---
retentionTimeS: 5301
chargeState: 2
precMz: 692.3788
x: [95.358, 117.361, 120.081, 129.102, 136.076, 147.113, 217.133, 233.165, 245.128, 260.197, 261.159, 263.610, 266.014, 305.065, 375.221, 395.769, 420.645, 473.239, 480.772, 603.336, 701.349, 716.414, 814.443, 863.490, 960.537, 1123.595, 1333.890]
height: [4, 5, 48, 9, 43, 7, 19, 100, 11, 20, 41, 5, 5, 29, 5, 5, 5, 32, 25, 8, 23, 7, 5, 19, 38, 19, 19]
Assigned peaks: a2 = 233.165, Imm-F = 120.081, Imm-Y = 136.076, b2 = 261.159, y8 = 960.537, internal-PFLD = 473.239, y8^2 = 480.772, internal-PFLDID = 701.349, y2 = 260.197, internal-PF-CO = 217.133, y7 = 863.490, y9 = 1123.595, internal-PF = 245.128, y1-H2O = 129.102, y5 = 603.336, y1 = 147.113, y6 = 716.414, y3 = 375.221
Leading candidate: FIYPFLDIDLK
Confidence: secure, 99%
Molecular formula: C70H102N12O17 | Calculated mass: 1382.7486 Da | Share of listed intensity explained: 85% | Taxon: Sordaria macrospora | Order taken from the database: F1-I2, D7-I8

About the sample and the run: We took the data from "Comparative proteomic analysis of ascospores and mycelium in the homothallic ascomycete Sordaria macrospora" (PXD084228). The sample was obtained from Sordaria macrospora. The sample: genotype: wild type; medium: SWG medium. The sample was digested using trypsin. Mass spectrometer Q Exactive HF, fragmentation HCD.